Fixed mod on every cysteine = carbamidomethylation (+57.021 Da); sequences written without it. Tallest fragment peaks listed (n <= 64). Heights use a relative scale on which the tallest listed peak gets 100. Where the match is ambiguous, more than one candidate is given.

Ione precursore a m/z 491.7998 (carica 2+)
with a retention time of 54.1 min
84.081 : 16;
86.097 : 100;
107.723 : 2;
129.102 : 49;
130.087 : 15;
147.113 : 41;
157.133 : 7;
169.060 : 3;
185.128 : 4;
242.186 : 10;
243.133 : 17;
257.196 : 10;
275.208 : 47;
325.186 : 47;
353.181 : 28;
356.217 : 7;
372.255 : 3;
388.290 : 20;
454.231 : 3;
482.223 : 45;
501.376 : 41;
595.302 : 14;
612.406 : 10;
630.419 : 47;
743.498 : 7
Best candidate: (-17.03)-QGALELIKK
Conf.: 99%
Other contenders: n/a
Mass error: -0.8 ppm | Share of listed intensity explained: 100% | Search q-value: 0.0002 | Protein match: Complement C3 (C3, P01024) | Residues: 1043-1051 | Organism: Homo sapiens | Neutral mass: 981.585 Da | Order taken from the database: Q1-G2
Matched peaks: 84.081 = Imm-K-NH3, 86.097 = Imm-L/I, 129.102 = y1-H2O, 130.087 = y1-NH3, 147.113 = y1, 157.133 = int AL-CO, 169.060 = b2, 185.128 = int AL, 242.186 = int IK, 243.133 = int LE, 257.196 = y2-H2O, 275.208 = y2, 325.186 = a4, 353.181 = b4, 356.217 = int LEL, 372.255 = y6 2+, 388.290 = y3, 454.231 = a5, 482.223 = b5, 501.376 = y4, 595.302 = b6, 612.406 = y5-H2O, 630.419 = y5, 743.498 = y6

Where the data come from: The sample comes from Homo sapiens. Recorded for this sample: material: depleted plasma; treatment: adalimumab; clinical group: axial spondyloarthritis, non-responder. Proteolysis was carried out with trypsin. The spectra were recorded on Q Exactive HF.